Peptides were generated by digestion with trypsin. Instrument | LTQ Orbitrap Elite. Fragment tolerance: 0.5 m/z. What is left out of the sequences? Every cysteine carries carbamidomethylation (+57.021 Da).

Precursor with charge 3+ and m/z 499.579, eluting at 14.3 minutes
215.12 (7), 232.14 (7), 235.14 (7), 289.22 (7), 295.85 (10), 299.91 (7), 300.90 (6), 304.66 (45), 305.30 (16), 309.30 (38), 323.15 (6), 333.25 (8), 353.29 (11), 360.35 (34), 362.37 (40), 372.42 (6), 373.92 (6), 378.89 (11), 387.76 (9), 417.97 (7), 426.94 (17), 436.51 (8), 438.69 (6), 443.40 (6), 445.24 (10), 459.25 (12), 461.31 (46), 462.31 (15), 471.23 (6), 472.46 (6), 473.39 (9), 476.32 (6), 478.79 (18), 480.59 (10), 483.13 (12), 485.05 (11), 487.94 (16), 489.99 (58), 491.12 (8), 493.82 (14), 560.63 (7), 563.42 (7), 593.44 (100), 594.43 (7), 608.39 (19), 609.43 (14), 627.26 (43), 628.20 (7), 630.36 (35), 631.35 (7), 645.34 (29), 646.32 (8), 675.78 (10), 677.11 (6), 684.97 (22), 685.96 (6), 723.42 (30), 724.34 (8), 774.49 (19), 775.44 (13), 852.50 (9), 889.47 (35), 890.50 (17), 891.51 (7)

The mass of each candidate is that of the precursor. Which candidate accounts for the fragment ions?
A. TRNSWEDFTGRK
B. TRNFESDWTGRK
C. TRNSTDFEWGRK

A; TRNSWEDFTGRK. Tally of matched b and y ions: 18 for A, 6 for B and 7 for C.

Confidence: secure
Explained peaks: y3 = 360.35, y4 = 461.31, y5 = 608.39, y5^2 = 304.66, y6 = 723.42, y6^2 = 362.37, y7 = 852.50, y7^2 = 426.94, y9^2 = 563.42, b4 = 459.25, b5 = 645.34, b5^2 = 323.15, b6 = 774.49, b6^2 = 387.76, b7 = 889.47, b7^2 = 445.24, b11^2 = 675.78, y4-H2O = 443.40, y6-H2O^2 = 353.29, b6-H2O^2 = 378.89, precursor-H2O^3 = 493.82, y4+i = 462.31, b5+i = 646.32, y6+i = 724.34, b7+i = 890.50